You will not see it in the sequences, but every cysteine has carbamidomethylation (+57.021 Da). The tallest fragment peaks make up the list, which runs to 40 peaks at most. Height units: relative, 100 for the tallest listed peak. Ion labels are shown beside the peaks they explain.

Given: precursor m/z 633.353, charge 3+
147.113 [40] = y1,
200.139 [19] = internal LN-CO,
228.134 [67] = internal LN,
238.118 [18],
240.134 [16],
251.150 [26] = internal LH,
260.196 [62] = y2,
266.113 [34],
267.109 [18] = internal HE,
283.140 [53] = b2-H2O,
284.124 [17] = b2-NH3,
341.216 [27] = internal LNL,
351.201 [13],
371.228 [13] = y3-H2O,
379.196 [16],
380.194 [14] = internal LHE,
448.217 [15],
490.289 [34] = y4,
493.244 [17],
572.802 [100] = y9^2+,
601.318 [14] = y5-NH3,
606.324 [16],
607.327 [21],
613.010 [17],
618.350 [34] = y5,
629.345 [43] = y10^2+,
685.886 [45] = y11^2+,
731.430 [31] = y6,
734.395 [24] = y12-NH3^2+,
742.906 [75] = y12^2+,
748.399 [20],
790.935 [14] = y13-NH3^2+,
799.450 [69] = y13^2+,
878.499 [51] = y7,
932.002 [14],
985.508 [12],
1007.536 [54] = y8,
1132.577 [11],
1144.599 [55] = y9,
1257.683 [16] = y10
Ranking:
  [Carbamyl]-EKLNLLHEFLQTEIK	95%
PTMs: carbamylation on the N-terminus
Elemental formula: C86H140N22O26
Bonds covered: 12 of 14
From protein: DNA (cytosine-5)-methyltransferase 1 (DNMT1, P26358)
Protein positions: 44-58
Neutral mass: 1897.037 Da

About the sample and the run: The sample material stems from Homo sapiens. Sample details: strain: LoVo. The digest was prepared with trypsin. Frag. method: HCD.